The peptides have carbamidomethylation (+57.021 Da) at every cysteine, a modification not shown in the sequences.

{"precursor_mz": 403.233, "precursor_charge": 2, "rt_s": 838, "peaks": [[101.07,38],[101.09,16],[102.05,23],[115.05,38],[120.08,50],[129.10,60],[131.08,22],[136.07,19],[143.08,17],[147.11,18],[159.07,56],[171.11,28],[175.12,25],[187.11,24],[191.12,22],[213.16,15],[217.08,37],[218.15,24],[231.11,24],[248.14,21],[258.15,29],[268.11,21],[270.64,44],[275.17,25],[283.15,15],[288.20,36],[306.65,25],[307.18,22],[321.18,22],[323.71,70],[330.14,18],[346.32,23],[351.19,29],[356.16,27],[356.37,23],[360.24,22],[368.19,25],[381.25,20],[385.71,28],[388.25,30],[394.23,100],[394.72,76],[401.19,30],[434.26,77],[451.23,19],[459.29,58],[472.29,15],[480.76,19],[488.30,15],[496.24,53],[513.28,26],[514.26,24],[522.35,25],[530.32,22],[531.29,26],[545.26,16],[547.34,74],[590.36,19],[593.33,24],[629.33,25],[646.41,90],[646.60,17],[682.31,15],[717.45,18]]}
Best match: QFAAIQK, confident
Modified residues: none; Chemical formula: C37H60N10O10; Calculated mass: 804.4494 Da; Matched intensity: 29%; Protein match: Ubiquitin conjugation factor E4 A (UBE4A, Q14139); Protein positions: 27-33; Taxon: Homo sapiens; Neutral mass: 804.451 Da
Marked peaks: 101.07 [a1], 120.08 [immonium F], 129.10 [y1-H2O], 147.11 [y1], 248.14 [a2], 275.17 [y2], 330.14 [b3-NH3], 388.25 [y3], 394.23 [precursor-H2O²⁺], 394.72 [precursor-NH3²⁺], 459.29 [y4], 513.28 [b5-H2O], 514.26 [b5-NH3], 530.32 [y5], 531.29 [b5]

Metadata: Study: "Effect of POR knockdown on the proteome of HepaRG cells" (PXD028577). organism=Homo sapiens. Sample details: strain: HepaRG; material: differentiated HepaRG cells. enzyme=trypsin. Acquired on 6550 iFunnel Q-TOF LC/MS.